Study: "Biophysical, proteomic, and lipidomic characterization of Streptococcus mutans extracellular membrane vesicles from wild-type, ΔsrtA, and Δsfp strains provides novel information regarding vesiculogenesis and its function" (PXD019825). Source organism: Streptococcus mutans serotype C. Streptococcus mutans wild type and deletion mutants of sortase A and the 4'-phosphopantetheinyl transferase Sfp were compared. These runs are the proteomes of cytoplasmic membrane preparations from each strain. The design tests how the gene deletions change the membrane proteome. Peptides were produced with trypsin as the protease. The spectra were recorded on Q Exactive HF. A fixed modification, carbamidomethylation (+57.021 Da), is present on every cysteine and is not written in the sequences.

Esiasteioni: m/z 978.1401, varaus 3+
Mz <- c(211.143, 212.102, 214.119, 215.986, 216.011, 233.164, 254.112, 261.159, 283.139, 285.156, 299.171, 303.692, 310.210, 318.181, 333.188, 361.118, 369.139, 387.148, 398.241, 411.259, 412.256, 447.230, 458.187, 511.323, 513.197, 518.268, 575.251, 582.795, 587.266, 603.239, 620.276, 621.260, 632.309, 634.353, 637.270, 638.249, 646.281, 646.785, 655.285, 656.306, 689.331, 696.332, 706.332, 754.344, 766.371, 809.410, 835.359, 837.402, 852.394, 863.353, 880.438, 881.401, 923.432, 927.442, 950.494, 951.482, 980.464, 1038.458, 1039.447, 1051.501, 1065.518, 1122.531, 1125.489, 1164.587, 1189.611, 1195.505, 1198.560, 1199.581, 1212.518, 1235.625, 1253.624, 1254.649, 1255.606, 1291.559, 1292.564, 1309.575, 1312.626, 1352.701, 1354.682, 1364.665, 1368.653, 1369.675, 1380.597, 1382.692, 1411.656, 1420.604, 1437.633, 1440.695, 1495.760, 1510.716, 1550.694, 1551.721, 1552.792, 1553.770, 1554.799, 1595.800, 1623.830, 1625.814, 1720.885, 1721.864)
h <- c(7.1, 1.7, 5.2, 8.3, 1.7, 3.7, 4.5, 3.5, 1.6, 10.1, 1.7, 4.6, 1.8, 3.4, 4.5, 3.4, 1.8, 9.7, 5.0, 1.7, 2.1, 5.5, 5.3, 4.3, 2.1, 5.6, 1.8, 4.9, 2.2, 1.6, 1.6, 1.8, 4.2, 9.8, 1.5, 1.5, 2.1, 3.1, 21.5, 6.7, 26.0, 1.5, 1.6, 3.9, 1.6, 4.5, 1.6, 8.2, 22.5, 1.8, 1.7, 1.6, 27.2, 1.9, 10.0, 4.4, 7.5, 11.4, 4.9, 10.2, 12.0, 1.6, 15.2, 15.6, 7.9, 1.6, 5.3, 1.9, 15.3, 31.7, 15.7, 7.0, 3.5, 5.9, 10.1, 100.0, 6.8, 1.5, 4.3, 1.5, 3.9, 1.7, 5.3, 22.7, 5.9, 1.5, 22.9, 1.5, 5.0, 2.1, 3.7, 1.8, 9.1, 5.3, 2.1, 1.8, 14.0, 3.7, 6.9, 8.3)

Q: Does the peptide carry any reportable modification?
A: No modification to report.

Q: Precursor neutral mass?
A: 2931.398 Da; that is (m/z − 1.00728) times 3.

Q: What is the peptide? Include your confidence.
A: AIATDDIHIDVAFLGAPSSDAYGNANGTR - 99%

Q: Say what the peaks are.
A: 333.188: y3, 447.230: y4, 518.268: y5, 632.309: y6, 689.331: y7, 852.394: y8, 923.432: y9, 1038.458: y10, 1125.489: y11, 1212.518: y12, 1309.575: y13, 655.285: y13^2, 1380.597: y14, 1437.633: y15, 587.266: b6, 837.402: b8, 950.494: b9, 1065.518: b10, 1164.587: b11, 582.795: b11^2, 1235.625: b12, 1382.692: b13, 1495.760: b14, 1552.792: b15, 1623.830: b16, 1720.885: b17, 1122.531: b22^2, 835.359: y8-NH3, 1195.505: y12-NH3, 1291.559: y13-H2O, 646.281: y13-H2O^2, 646.785: y13-NH3^2, 1420.604: y15-NH3, 809.410: a8, 233.164: internal-FL-CO, 261.159: internal-FL, 318.181: internal-VAF, 387.148: internal-PSSD, 458.187: internal-PSSDA